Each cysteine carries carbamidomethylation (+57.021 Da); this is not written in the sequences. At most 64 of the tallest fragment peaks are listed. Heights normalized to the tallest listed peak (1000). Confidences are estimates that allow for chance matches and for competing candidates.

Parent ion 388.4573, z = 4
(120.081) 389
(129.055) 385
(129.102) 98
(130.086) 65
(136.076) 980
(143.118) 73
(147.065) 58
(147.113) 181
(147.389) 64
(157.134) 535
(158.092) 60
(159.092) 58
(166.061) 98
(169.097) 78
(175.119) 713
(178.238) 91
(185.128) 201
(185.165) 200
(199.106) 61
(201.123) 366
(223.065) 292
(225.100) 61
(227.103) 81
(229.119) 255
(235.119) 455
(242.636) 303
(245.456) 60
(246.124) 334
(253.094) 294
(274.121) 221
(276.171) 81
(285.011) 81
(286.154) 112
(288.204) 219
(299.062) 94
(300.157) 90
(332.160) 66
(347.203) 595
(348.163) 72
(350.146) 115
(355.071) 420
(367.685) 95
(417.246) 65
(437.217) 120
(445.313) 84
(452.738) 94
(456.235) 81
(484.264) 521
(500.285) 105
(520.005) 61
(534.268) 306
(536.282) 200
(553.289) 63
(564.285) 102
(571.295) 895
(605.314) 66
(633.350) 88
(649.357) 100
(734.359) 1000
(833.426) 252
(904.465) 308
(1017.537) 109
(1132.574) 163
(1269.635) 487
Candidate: LAPHDLAVYSHATR
Match confidence: secure, 99%
Elemental formula: C69H107N21O20; Monoisotopic mass: 1549.8001 Da; Mass error: -0.0 ppm; Protein match: Protein ELYS isoform X1 (LOC113497343, A0A7E5VWF4); Taxon: Trichoplusia ni
Peaks accounted for:
* 175.119 = y1
* 347.203 = y3
* 484.264 = y4
* 242.636 = y4++
* 571.295 = y5
* 286.154 = y5++
* 734.359 = y6
* 367.685 = y6++
* 245.456 = y6+++
* 833.426 = y7
* 904.465 = y8
* 452.738 = y8++
* 1017.537 = y9
* 1132.574 = y10
* 1269.635 = y11
* 456.235 = y12+++
* 185.128 = b2
* 534.268 = b5
* 158.092 = y1-NH3
* 553.289 = y5-H2O
* 157.134 = a2
* 169.097 = int. AP
* 201.123 = int. DL-CO
* 225.100 = int. SH
* 229.119 = int. DL
* 235.119 = int. PH
* 253.094 = int. HD
* 300.157 = int. DLA
* 350.146 = int. PHD
* 437.217 = int. HDLA
* 136.076 = Y immonium

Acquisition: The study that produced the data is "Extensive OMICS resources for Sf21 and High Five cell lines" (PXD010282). Species listed for the study: Spodoptera frugiperda and Trichoplusia ni. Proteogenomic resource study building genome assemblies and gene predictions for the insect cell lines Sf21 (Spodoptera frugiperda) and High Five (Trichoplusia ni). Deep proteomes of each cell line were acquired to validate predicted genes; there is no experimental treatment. Peptides were produced with trypsin as the protease. Note that fragments of known charge are reported as if singly charged.